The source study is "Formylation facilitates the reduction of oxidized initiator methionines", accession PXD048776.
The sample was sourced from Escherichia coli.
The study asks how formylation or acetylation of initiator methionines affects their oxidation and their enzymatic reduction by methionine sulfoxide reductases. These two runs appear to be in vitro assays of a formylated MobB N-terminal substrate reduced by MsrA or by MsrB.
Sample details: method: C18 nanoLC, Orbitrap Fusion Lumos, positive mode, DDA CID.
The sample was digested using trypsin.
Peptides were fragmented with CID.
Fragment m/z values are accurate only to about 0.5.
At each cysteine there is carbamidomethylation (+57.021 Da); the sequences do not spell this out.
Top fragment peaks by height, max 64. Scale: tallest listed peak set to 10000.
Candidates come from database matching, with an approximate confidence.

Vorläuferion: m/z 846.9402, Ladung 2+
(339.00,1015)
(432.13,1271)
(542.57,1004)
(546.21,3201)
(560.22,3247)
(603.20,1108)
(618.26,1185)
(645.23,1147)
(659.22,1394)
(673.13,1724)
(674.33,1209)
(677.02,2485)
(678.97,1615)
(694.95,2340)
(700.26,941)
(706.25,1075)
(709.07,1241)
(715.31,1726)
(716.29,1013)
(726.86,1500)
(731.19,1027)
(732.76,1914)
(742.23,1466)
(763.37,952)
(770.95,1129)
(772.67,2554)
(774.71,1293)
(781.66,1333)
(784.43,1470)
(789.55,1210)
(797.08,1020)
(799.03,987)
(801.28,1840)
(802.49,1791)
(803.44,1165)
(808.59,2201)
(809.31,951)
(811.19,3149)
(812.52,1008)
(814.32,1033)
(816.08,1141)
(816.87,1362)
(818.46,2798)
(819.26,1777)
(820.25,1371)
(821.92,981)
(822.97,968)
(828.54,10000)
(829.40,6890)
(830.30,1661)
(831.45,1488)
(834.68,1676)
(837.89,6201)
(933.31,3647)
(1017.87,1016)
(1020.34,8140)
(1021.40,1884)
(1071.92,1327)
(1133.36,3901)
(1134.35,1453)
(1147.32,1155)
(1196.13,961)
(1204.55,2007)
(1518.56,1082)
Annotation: 432.13: y4; 546.21: y5 +N; 659.22: y6 +I; 819.26: y7 +C; 933.31: y8 +N; 1020.34: y9 +S; 1133.36: y10 +L; 1204.55: y11 +A; 560.22: b5; 673.13: b6 +L; 1147.32: b10; 1518.56: b14; 801.28: y7-H2O; 742.23: b7-H2O; 645.23: a6; 837.89: precursor-H2O++; 1021.40: y9 M+1; 1134.35: y10 M+1
Rank 1: IIDFALSNCINSGIR [firm]
Mods: only the fixed ones; Formula: C73H121N21O23S; Calculated monoisotopic mass: 1691.8665 Da; Protein match: Glucose-1-phosphate adenylyltransferase (glgC, P0A6V3); Location: 53-67; Organism: Escherichia coli; Order not shown by the fragments: I1-F4, S12-I14